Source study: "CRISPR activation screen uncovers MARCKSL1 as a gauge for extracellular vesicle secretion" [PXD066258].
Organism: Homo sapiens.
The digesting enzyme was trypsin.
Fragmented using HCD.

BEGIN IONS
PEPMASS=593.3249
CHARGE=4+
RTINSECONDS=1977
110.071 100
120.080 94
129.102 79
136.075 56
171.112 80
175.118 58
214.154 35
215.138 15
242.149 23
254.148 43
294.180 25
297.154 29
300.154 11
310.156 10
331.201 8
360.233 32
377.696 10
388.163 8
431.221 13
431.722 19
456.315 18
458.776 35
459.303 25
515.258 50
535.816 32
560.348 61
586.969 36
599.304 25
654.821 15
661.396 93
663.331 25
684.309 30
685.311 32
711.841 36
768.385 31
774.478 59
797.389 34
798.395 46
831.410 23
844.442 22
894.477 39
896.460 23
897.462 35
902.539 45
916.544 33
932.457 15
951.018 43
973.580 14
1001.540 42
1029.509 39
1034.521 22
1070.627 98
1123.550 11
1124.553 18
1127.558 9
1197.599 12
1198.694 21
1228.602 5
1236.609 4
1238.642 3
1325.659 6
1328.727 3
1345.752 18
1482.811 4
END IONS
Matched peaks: y1 = 175.12, y3 = 360.23, y4 = 459.30, y5 = 560.35, y6 = 661.40, y6^2 = 331.20, y7 = 774.48, y8 = 902.54, y9 = 973.58, y10 = 1070.63, y10^2 = 535.82, y11 = 1198.69, y12 = 1345.75, y13 = 1482.81, y16^2 = 894.48, y17^2 = 951.02, y18^2 = 1001.54, y12-NH3 = 1328.73, b3-H2O = 254.15, b17-NH3^2 = 897.46, int. LG = 171.11, int. QL-CO = 214.15, int. TL = 215.14, int. QL = 242.15, int. QPA = 297.15, Imm-H = 110.07, Imm-F = 120.08
Candidate: ASLPTLGFTHFQPAQLTTVGKR (0.99)
Calculated mass: 2369.2856 Da
Precursor mass error: -6.3 ppm
Explained intensity: 56%
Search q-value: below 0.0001
Source protein: Adenylosuccinate lyase (ADSL, P30566)
Neutral mass: 2369.270 Da